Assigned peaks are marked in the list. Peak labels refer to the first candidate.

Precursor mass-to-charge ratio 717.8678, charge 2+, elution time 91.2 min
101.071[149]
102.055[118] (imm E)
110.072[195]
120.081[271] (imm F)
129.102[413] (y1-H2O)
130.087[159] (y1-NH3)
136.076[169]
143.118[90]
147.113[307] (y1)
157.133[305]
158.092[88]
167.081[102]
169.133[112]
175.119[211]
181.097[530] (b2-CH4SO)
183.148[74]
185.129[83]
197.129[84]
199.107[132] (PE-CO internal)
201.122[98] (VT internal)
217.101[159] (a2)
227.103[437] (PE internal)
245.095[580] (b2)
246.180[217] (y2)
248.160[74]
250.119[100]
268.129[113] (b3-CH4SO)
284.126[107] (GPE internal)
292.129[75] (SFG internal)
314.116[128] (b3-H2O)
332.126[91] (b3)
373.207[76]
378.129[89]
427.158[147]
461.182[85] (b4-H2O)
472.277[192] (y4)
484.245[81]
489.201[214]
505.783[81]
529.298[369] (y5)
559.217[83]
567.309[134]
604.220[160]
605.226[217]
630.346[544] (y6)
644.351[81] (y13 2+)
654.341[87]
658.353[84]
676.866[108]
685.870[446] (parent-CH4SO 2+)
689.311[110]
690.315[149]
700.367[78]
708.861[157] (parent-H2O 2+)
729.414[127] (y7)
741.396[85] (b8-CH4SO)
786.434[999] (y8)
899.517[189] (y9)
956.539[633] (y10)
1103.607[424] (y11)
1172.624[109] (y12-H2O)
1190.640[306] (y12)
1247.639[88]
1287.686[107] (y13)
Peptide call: M(+15.99)PSFGIGVTGPEVK, 99%
Mods: oxidation on M1 | Chemical formula: C64H103N15O20S | Calculated monoisotopic mass: 1433.7225 Da | Error: -1.0 ppm | Share of listed intensity explained: 70% | Bond coverage: 12 of 13 | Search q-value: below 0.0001 | Protein match: Periaxin (Prx, A0A5F8MQ58) | Observed mass: 1433.721 Da | Order not fixed by the main ion series: P11-E12

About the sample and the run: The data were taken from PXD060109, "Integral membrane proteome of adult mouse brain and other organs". This sample is of Mus musculus origin. Sample details: genotype: wild type; material: skeletal muscle; extract: integral membrane fraction (carbonate-extracted); time: adult. Protease: trypsin.